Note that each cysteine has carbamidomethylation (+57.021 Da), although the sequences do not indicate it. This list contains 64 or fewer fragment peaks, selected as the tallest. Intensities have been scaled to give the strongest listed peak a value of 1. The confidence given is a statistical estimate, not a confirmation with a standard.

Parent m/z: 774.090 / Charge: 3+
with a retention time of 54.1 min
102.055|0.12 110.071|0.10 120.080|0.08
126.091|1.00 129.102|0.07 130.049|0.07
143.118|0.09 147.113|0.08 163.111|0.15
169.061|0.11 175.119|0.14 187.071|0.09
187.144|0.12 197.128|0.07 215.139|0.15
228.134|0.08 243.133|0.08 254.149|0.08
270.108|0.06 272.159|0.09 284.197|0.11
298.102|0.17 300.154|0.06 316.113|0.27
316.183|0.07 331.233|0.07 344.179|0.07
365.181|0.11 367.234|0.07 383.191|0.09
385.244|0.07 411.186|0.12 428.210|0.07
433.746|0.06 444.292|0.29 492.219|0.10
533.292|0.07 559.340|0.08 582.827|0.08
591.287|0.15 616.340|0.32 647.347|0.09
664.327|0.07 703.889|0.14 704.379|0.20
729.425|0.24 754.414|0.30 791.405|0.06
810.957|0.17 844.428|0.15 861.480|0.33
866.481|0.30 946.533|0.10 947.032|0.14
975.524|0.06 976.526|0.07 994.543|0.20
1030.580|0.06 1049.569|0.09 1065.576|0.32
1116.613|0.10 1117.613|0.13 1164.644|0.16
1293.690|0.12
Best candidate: EGELK(ac)TLTLEVAQHLGDGLVR (almost certain, 99%)
Calculated mass: 2319.2434 Da
Matched intensity: 75%
Bond coverage: 16 of 20
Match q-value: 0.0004
Source protein: ATP synthase subunit beta (atpD, P0A300)
Protein positions: 48-68
Taxon: Streptomyces coelicolor
Observed mass: 2319.248 Da
Order not fixed by the main ion series: E1-G2, G16-D17, G18-V20
Labelled peaks:
m/z 126.091: imm. K(ac)-17
m/z 861.480: y16(2+)
m/z 616.340: y6
m/z 1065.576: y10
m/z 754.414: y14(2+)
m/z 866.481: y8
m/z 444.292: y4
m/z 316.113: b3
m/z 729.425: y7
m/z 994.543: y9
m/z 298.102: b3-18
m/z 810.957: y15(2+)
m/z 1164.644: y11
m/z 215.139: internal-TL
m/z 175.119: y1
m/z 703.889: y13(2+)
m/z 947.032: y17(2+) iso1
m/z 187.144: internal-TL-28
m/z 102.055: a1
m/z 411.186: b4-18
m/z 1293.690: y12
m/z 284.197: internal-LK(ac)
m/z 169.061: b2-18
m/z 946.533: y17(2+)
m/z 110.071: imm. H
m/z 143.118: imm. K(ac)
m/z 187.071: b2
m/z 272.159: internal-K(ac)T
m/z 647.347: y12(2+)
m/z 582.827: y11(2+)
m/z 243.133: internal-EL
m/z 254.149: internal-K(ac)T-18
m/z 344.179: internal-TLE
m/z 533.292: y10(2+)
m/z 316.183: internal-TLT
m/z 385.244: internal-LK(ac)T
m/z 976.526: y9-18
m/z 367.234: internal-LK(ac)T-18
m/z 197.128: internal-TL-18
m/z 433.746: y8(2+)
m/z 300.154: b5(2+)

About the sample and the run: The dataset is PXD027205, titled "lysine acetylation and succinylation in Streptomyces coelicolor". Species sampled: Streptomyces coelicolor. Recorded for this sample: strain: M145; material: mycelium cells; medium: TSB with 50 mM glucose; time: log phase, 2 days. The protease here was trypsin. Mass spectrometer Q Exactive HF-X, fragmentation HCD.